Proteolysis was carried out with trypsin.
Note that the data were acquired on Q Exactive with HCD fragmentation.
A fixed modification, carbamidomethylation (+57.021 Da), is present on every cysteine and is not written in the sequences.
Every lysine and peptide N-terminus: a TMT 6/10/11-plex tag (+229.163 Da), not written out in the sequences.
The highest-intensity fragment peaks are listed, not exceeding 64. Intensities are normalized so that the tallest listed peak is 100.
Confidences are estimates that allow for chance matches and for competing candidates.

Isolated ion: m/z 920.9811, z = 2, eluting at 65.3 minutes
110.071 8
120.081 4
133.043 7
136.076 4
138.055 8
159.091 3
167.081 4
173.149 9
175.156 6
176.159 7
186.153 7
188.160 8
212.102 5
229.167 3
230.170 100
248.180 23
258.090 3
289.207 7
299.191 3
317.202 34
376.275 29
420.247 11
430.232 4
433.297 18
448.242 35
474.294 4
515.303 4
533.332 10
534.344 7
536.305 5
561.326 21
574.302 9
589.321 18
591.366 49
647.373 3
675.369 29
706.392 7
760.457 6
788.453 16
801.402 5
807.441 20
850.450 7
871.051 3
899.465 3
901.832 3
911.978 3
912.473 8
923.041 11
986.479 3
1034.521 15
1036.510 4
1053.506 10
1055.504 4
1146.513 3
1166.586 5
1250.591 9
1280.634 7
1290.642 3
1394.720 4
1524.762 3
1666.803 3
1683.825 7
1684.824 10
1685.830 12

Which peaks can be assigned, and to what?
intact tag (230.17) | a1 (289.21) | b1 (317.20) | y1 (376.28) | a2 (420.25) | b2-H2O (430.23) | y2 (433.30) | b2 (448.24) | a3 (533.33) | y3 (534.34) | b3 (561.33) | y4 (591.37) | a4 (647.37) | b4 (675.37) | y5 (706.39) | a5 (760.46) | b5 (788.45) | y6 (807.44) | prec-H2O++ (911.98) | prec-NH3++ (912.47) | b7 (1034.52) | y8 (1053.51) | y9 (1166.59) | b9 (1250.59) | y10 (1280.63) | y12 (1524.76)

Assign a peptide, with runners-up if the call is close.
{"SMINLMDTDGTGK": "99%"}

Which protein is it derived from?
Calpain-1 catalytic subunit (CAPN1, I3K5P4), residues 596 to 608.

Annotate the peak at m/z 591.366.
The ion y4 gives the peak at m/z 591.366; it corresponds to the last 4 residues (GTGK), charge 1+.

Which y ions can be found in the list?
y1, y2, y3, y4, y5, y6, y8, y9, y10 and y12.